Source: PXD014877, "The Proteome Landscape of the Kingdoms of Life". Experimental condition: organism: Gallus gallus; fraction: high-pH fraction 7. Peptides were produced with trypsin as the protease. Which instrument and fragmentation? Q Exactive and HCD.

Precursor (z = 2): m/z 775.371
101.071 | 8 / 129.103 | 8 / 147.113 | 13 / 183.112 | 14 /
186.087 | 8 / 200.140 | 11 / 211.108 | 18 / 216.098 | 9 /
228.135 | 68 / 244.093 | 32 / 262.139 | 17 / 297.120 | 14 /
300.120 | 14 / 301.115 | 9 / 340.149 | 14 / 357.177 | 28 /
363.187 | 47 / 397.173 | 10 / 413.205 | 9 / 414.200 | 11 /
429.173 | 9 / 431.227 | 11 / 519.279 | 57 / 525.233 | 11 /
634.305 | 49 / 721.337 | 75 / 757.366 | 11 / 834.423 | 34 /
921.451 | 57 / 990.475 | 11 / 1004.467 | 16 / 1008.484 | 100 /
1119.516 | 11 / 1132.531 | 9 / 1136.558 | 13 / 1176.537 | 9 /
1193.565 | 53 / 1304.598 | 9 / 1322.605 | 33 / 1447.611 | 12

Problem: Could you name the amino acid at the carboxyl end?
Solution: Lysine, i.e. K.

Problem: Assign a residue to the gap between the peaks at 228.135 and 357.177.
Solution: Peak-to-peak difference 129.042; matches glutamate (E), residue mass 129.043.

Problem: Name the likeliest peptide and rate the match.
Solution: LNEGQSSLSN(+0.98)GVTDK
Estimated confidence: firm

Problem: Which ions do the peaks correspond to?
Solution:
101.07 → immonium Q
129.10 → y1-18
147.11 → y1
186.09 → int GQ
200.14 → a2
211.11 → b2-17
216.10 → int QS
228.14 → b2
244.09 → int NE
262.14 → y2
301.12 → int NEG
340.15 → b3-17
357.18 → b3
363.19 → y3
397.17 → b4-17
414.20 → b4
429.17 → int NEGQ
519.28 → y5
525.23 → b5-17
634.31 → y6
721.34 → y7
834.42 → y8
921.45 → y9
990.48 → y10-18
1008.48 → y10
1119.52 → y11-17
1176.54 → y12-17
1193.57 → y12
1304.60 → y13-18
1322.61 → y13

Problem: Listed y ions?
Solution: y1, y2, y3, y5, y6, y7, y8, y9, y10, y12 and y13.

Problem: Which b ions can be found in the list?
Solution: b2, b3 and b4.

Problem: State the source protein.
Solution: Septin 9 (SEPTIN9, A0A8V1ANI9, Gallus gallus), residues 603 to 617; number of other genes with the same peptide: 1.

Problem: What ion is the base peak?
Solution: The peak at m/z 1008.484 is assigned to y10, which represents the last 10 residues (SSLSNGVTDK), charge 1+.